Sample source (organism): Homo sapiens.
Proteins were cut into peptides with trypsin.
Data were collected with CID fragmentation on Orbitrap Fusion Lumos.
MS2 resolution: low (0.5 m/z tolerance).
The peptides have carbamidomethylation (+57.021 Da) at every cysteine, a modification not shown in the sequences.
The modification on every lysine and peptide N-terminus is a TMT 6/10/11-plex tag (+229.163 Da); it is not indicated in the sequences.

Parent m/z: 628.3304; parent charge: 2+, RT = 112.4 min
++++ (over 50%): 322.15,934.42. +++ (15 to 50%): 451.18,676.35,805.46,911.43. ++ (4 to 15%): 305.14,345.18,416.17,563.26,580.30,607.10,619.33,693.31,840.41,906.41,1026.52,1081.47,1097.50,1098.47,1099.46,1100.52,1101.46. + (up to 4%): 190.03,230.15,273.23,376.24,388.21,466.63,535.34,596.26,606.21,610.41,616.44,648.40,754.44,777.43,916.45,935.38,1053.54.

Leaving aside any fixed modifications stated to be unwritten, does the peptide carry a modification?
No reportable modification.

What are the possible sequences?
DAFLEEFR
Estimated probability: 0.99

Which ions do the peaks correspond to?
y2-NH3 at 305.14, y2 at 322.15, b1 at 345.18, a2 at 388.21, b2 at 416.17, y3 at 451.18, a3 at 535.34, b3 at 563.26, y4 at 580.30, parent-H2O++ at 619.33, a4 at 648.40, b4 at 676.35, y5 at 693.31, a5 at 777.43, b5 at 805.46, y6 at 840.41, a6 at 906.41, y7 at 911.43, b6-H2O at 916.45, b6 at 934.42, b6 iso1 at 935.38, a7 at 1053.54, b7 at 1081.47

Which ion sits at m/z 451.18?
Peak m/z 451.18 -> y3: the last 3 residues (EFR), charge 1+.

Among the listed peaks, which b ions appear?
b1, b2, b3, b4, b5, b6 and b7.